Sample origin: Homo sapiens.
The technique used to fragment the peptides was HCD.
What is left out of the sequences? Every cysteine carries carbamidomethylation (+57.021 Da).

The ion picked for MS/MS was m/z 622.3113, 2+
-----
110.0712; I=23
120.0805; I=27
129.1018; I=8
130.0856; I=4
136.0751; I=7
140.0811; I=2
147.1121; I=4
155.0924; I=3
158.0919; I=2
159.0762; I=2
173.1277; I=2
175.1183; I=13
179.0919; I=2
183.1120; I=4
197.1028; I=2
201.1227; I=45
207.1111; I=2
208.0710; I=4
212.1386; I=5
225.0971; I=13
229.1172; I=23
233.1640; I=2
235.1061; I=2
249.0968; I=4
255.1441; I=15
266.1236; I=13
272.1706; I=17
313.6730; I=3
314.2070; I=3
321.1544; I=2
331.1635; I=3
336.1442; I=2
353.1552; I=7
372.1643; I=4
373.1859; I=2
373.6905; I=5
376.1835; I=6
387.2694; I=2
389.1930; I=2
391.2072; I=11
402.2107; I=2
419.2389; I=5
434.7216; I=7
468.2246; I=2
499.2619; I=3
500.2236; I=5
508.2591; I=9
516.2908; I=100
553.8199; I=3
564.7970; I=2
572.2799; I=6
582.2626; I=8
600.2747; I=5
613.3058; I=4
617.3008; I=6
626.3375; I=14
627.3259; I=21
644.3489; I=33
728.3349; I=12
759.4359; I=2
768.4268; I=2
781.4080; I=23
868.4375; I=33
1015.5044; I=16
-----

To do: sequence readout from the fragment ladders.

The precursor's neutral mass is 1242.608 Da, given m/z 622.3113 and charge 2+.

y series (read from the C-terminus; start 19.018, water plus a proton):
y1 175.1183: +156.1005 = R
y2 272.1706: +97.0523 = P
y3 419.2389: +147.0683 = F
y4 516.2908: +97.0519 = P
y5 644.3489: +128.0581 = Q
y6 781.4080: +137.0591 = H
y7 868.4375: +87.0295 = S
y8 1015.5044: +147.0669 = F
Last y ion to MH+: 228.11 = a gap (could be D + L/I, or E + V, or M + P, in either order)

b ions read from the N-terminal end; the starting point is a proton (1.007):
b2 229.1172: +228.1099 = a gap (could be D + L/I, or E + V, or M + P, in either order)
b3 376.1835: +147.0663 = F
b5 600.2747: +224.0912 = a gap (could be H + S, in either order)
b6 728.3349: +128.0602 = Q

The steps fix [gap 228.1099]FSHQPFPR, where a mass stands for residues that they leave open.

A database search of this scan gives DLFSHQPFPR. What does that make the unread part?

DL weighs 228.111, for the gap of 228.1099.
Its calculated mass is 1242.615 Da, and the precursor gives 1242.608.

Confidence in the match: firm, 99%
Annotated peaks: immonium H at 110.0712; immonium F at 120.0805; y_1-NH3 at 158.0919; y_1 at 175.1183; int SH-CO at 197.1028; a_2 at 201.1227; int FS-CO at 207.1111; int SH at 225.0971; b_2 at 229.1172; int FS at 235.1061; y_2-NH3 at 255.1441; int HQ at 266.1236; y_2 at 272.1706; int SHQ at 353.1552; int FSH at 372.1643; int QPF at 373.1859; b_3 at 376.1835; y_6(2+) at 391.2072; y_3-NH3 at 402.2107; y_3 at 419.2389; y_7(2+) at 434.7216; y_4-NH3 at 499.2619; int FSHQ at 500.2236; y_8(2+) at 508.2591; y_4 at 516.2908; y_9(2+) at 564.7970; a_5 at 572.2799; b_5-H2O at 582.2626; b_5 at 600.2747; precursor-H2O(2+) at 613.3058; y_5-NH3 at 627.3259; y_5 at 644.3489; b_6 at 728.3349; y_6 at 781.4080; y_7 at 868.4375; y_8 at 1015.5044